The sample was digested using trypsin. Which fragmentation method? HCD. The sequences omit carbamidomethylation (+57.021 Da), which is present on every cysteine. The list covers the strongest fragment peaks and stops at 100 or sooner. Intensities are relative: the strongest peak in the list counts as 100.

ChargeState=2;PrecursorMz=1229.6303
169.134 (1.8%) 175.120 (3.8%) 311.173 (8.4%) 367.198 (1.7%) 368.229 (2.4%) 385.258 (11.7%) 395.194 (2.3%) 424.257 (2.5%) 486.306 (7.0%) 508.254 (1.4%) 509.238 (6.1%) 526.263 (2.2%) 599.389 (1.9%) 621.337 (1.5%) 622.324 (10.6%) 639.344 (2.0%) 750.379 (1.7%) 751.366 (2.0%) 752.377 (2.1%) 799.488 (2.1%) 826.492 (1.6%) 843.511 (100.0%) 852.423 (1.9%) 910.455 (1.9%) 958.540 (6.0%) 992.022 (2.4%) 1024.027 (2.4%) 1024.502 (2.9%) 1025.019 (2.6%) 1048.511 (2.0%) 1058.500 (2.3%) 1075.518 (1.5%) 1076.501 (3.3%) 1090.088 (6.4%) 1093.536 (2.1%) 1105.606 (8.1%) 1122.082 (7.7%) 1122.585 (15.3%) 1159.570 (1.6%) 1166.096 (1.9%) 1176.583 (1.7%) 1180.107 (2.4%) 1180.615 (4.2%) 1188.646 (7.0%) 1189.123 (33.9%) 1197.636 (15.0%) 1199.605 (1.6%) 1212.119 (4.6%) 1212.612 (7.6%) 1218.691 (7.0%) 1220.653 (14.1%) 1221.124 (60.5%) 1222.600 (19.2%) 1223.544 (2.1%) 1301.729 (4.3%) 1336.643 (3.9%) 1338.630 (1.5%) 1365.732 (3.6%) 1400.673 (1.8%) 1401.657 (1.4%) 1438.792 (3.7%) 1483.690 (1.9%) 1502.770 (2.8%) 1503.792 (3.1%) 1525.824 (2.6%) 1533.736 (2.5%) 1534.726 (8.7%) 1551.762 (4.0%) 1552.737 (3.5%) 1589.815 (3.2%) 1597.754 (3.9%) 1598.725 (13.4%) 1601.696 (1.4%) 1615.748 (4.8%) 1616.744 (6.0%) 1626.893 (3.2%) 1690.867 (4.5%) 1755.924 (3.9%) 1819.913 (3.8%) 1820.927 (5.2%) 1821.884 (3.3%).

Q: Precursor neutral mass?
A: M = (m/z − 1.00728) × 2 = 2457.246 Da.

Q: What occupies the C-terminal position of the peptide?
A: Arginine, i.e. R.

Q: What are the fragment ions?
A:
175.120 → y1+ +R
385.258 → y3+ +PL
486.306 → y4+ +T
599.389 → y5+ +L
843.511 → y7+ +PF
958.540 → y8+ +D
1105.606 → y9+ +F
1218.691 → y10+ +I
1365.732 → y11+ +M(+15.99)
1502.770 → y12+ +H
1589.815 → y13+ +S
1690.867 → y14+ +T
1819.913 → y15+ +E
910.455 → y15++
1024.027 → y17++ +NI
1122.082 → y19++ +PV
526.263 → b5+
639.344 → b6+ +I
1093.536 → b10+
1615.748 → b14+
368.229 → y3-NH3+
826.492 → y7-NH3+
1301.729 → y11-CH4SO+
1438.792 → y12-CH4SO+
1525.824 → y13-CH4SO+
992.022 → y17-CH4SO++
1090.088 → y19-CH4SO++
395.194 → b4-NH3+
508.254 → b5-H2O+
509.238 → b5-NH3+
621.337 → b6-H2O+
622.324 → b6-NH3+
750.379 → b7-H2O+
751.366 → b7-NH3+
1075.518 → b10-H2O+
1076.501 → b10-NH3+
1223.544 → b11-NH3+
1483.690 → b13-NH3+
1598.725 → b14-NH3+
1197.636 → precursor-CH4SO++
1221.124 → precursor-NH3++
311.173 → int PVN
424.257 → int PVNI
1122.585 → y19++ M+1
1616.744 → b14+ M+1
1820.927 → y15+ M+1

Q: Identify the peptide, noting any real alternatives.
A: QSPVNIETSHM(+15.99)IFDPFLTPLR (99%)

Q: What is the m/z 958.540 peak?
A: Identity of m/z 958.540: y8+ - the last 8 residues (DPFLTPLR), charge 1+.

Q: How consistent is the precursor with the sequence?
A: Compared with the calculated m/z (1229.6254), the error amounts to +4.0 ppm.